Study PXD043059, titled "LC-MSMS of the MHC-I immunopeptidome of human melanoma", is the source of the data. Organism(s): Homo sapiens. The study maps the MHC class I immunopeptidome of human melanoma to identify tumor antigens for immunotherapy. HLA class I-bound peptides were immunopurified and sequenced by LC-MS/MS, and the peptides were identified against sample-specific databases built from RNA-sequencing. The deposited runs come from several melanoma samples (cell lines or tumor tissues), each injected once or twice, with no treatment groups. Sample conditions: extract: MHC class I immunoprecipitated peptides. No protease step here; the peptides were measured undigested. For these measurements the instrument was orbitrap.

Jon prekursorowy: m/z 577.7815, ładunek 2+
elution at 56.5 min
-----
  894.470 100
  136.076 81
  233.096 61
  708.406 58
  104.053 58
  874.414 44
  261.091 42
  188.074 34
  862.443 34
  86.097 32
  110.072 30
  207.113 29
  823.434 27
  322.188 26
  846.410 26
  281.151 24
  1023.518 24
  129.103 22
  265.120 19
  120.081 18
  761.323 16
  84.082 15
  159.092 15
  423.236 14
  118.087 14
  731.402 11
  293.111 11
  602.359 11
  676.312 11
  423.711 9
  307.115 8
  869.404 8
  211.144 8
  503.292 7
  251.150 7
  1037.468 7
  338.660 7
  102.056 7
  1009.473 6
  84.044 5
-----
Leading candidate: MEADARSIYV
Confidence in the match: confident, 99%
Theoretical neutral mass: 1153.5438 Da; Error: +4.1 ppm; Explained intensity: 61%; Bonds covered: 7 of 9; Source protein: Polyadenylate-binding protein 2 (PABPN1, Q86U42); Species: Homo sapiens; Order taken from the database: A5-S7
Interpreted peaks: 894.470 is y8+; 136.076 is imm Y; 233.096 is a2+; 708.406 is y6+; 104.053 is imm M; 874.414 is b8+; 261.091 is b2+; 86.097 is imm L/I; 823.434 is y7+; 281.151 is y2+; 1023.518 is y9+; 761.323 is b7+; 118.087 is y1+; 1037.468 is b9+; 102.056 is imm E; 84.044 is imm E-H2O
Probably mixed in: YEMEVSQRL/2 at m/z 577.78, with 503.292 is y4+; 602.359 is y5+; 731.402 is y6+; 862.443 is y7+